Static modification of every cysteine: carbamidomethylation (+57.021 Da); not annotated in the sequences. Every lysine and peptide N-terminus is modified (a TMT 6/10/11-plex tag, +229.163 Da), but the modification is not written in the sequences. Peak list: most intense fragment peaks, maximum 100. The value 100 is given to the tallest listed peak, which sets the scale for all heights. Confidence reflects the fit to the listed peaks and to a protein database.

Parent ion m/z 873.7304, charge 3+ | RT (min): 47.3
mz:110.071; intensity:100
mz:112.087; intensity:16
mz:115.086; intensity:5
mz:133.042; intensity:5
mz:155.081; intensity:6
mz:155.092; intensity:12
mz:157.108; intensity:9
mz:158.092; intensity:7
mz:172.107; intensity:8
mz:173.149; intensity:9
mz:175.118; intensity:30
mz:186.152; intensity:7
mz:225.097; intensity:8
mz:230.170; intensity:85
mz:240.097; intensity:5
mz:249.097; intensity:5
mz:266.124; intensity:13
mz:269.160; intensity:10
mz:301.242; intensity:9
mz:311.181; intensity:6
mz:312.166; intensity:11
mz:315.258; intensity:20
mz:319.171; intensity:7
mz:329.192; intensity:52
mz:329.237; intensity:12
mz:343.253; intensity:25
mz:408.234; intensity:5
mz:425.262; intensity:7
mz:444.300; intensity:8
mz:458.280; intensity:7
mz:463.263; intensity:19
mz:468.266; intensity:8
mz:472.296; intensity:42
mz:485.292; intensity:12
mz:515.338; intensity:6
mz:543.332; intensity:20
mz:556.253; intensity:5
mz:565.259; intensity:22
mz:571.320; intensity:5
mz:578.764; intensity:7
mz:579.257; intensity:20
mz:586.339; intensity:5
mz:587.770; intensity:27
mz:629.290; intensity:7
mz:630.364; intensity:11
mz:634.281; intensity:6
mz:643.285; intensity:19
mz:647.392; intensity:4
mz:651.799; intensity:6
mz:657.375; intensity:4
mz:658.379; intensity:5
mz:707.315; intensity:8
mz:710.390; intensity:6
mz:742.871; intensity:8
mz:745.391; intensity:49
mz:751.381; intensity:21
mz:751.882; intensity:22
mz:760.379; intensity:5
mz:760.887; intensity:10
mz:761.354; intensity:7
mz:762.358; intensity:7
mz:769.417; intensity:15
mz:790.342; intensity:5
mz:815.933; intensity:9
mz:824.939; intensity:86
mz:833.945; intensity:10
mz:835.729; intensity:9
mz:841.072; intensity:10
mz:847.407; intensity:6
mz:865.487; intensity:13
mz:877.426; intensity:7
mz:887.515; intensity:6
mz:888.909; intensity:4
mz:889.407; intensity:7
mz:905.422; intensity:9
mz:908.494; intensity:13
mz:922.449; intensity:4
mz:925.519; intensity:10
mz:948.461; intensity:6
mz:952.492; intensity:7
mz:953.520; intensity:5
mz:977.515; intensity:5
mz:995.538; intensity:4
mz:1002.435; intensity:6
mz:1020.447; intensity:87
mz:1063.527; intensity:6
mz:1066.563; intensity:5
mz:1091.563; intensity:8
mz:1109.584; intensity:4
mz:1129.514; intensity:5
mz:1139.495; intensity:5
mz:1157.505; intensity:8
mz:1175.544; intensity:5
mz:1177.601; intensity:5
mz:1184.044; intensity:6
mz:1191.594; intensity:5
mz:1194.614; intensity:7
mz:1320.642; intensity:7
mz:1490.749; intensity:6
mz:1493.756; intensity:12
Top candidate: LEASDCDHQQNS(ph)PTLERPGR - 0.99
Mods: phosphorylation on S12
Molecular formula: C100[13C]4H169N33[15N]O41PS
Calculated mass: 2618.1747 Da
Bond coverage: 14 of 19
Precursor neutral mass: 2618.169 Da
Order taken from the database: N11-S12, P13-E16, P18-G19
Annotated peaks: imm. H at 110.071; imm. R-NH3 at 112.087; imm. C(cam) at 133.042; int. PG at 155.081; y1-H2O at 157.108; y1-NH3 at 158.092; y1 at 175.118; whole tag at 230.170; int. HQ at 266.124; y3-H2O at 311.181; y3-NH3 at 312.166; a1 at 315.258; y3 at 329.192; b1 at 343.253; a2 at 444.300; y8(2+) at 463.263; y4-NH3 at 468.266; b2 at 472.296; y4 at 485.292; a3 at 515.338; b3 at 543.332; b8(2+) at 579.257; b4 at 630.364; b9-H2O(2+) at 634.281; b9(2+) at 643.285; b10(2+) at 707.315; y6-NH3 at 710.390; b5 at 745.391; y13-H3PO4(2+) at 751.381; y13-H3PO4(2+) M+1 at 751.882; parent-H3PO4(3+) at 841.072; a6 at 877.426; y15-H3PO4(2+) at 888.909; y15-H3PO4(2+) M+1 at 889.407; b6 at 905.422; y8-NH3 at 908.494; y8 at 925.519; b7-H2O at 1002.435; b7 at 1020.447; a8 at 1129.514; b8-H2O at 1139.495; b8 at 1157.505

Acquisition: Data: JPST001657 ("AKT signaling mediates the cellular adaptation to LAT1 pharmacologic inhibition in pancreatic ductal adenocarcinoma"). Species of origin: Homo sapiens. Protease used: trypsin. Spectra from Q Exactive.